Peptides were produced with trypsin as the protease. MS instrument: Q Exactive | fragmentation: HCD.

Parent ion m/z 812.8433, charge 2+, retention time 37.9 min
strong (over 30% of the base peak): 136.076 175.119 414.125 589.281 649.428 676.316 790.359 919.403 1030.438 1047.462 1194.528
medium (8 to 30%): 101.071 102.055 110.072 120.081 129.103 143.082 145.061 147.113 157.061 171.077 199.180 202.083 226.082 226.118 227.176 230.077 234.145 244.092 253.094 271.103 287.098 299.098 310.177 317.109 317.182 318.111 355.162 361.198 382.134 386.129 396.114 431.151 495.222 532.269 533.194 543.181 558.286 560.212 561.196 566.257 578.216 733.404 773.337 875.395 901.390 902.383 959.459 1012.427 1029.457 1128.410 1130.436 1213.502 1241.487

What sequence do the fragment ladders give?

Precursor neutral mass is 1623.672 Da (m/z 812.8433, charge state 2+).

y ions in order from the C-terminus, measured from water plus a proton (19.018):
y1 175.119: +156.101 = R
y2 361.198: +186.079 = W
y ion 589.281: +228.083 = possibly M + P, or N + N (order not shown)
y ion 676.316: +87.035 = S
y ion 790.359: +114.043 = N
y ion 919.403: +129.044 = E
y ion 1047.462: +128.059 = Q
y ion 1194.528: +147.066 = F
The gap from the last y ion to the whole peptide (MH+) is 430.15, which corresponds to a gap that this step does not resolve

Here is the b series, read from the N-terminus and starting from a proton (1.007):
b2 145.061: +144.054 = possibly G + S (order not shown)
b3 202.083: +57.022 = G
b4 317.109: +115.026 = a mass that would fit D
b5 431.151: +114.042 = N
b6 578.216: +147.065 = F

Sequence with mass gaps: <gap 144.054>G<gap 115.026>NFQENS<gap 228.083>WR.

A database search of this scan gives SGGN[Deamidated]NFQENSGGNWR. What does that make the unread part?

The gap of 144.054 is SG, calculated 144.053.
The gap of 115.026 is N[Deamidated], calculated 115.027.
The gap of 228.083 is GGN, calculated 228.086.
Peptide mass: 1623.666 Da (calculated).

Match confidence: 98%
Identified fragments:
imm(Q): 101.07
imm(E): 102.06
imm(F): 120.08
b2: 145.06
y1: 175.12
b3: 202.08
internal EN-18: 226.08
internal N[Deamidated]N: 230.08
internal EN: 244.09
internal GN[Deamidated]N: 287.10
b4-18: 299.10
b4: 317.11
y2: 361.20
b5-17: 414.13
b5: 431.15
b6-18: 560.21
b6-17: 561.20
b6: 578.22
y5: 589.28
y6: 676.32
y7-17: 773.34
y7: 790.36
y8-18: 901.39
y8-17: 902.38
y8: 919.40
y9-18: 1029.46
y9-17: 1030.44
y9: 1047.46
y10: 1194.53